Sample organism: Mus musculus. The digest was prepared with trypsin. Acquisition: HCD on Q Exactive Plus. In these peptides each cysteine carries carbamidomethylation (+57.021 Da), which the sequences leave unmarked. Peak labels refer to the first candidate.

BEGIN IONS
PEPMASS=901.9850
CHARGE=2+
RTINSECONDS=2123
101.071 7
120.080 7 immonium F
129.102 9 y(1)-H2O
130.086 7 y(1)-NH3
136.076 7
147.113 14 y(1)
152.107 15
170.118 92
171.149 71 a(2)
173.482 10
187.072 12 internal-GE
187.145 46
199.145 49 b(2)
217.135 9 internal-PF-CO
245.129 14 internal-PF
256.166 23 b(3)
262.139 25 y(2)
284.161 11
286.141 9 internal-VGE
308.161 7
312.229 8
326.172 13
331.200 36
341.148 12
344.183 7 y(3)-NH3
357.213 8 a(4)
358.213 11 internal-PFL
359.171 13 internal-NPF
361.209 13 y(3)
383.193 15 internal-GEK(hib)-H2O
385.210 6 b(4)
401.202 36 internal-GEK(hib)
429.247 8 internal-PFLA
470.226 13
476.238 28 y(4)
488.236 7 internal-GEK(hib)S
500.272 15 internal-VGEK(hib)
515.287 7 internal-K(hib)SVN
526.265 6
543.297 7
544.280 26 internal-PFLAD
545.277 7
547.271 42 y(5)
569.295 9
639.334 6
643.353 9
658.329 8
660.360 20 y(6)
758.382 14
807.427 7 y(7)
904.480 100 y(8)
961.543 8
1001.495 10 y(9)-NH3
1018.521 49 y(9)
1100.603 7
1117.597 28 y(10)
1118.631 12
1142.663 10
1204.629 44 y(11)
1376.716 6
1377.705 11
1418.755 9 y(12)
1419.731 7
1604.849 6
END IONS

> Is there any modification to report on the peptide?
Reportable modification: yes; hydroxyisobutyrylation on K5.

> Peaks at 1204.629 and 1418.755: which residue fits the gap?
The peaks are 214.126 apart, matching lysine (K) with hydroxyisobutyrylation with residue mass 214.132.

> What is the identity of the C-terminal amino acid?
K (lysine).

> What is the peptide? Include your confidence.
VVGEK(hib)SVNPFLADVDK (90%)